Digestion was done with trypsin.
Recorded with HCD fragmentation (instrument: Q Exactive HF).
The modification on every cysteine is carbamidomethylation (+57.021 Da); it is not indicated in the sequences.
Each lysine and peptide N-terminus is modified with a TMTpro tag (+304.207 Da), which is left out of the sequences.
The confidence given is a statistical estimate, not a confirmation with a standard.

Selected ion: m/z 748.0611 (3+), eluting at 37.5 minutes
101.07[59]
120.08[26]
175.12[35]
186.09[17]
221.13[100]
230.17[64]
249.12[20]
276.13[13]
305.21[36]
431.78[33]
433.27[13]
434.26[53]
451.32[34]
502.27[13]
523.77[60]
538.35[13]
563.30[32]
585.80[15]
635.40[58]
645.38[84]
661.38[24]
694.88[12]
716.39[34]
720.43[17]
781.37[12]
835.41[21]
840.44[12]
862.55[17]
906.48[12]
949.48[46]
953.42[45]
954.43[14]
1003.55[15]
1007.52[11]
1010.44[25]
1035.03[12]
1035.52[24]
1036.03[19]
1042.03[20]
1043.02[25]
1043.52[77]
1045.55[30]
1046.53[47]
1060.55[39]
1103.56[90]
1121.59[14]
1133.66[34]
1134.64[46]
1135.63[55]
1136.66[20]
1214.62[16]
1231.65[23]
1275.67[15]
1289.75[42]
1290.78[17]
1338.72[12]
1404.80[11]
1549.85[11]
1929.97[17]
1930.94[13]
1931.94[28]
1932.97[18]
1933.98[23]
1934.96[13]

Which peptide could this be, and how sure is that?
  EEMSGN[+0.9840]GVAAEARPSK, 0.99

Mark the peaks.
645.38  y10++
635.40  y3+
434.26  b1+
953.42  b6+
1289.75  y10+
305.21  whole tag
451.32  y1+
1133.66  y8+
431.78  y5++
563.30  b2+
1010.44  b7+
862.55  y5+
1121.59  precursor++
538.35  y2+
781.37  b4+
840.44  y14++

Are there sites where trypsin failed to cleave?
No missed cleavages.

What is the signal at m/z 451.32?
m/z 451.32, ion y1+, the last residue (K), charge 1+.

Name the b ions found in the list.
b1, b2, b4, b6 and b7.

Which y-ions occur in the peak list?
y1, y2, y3, y5, y8, y10 and y14.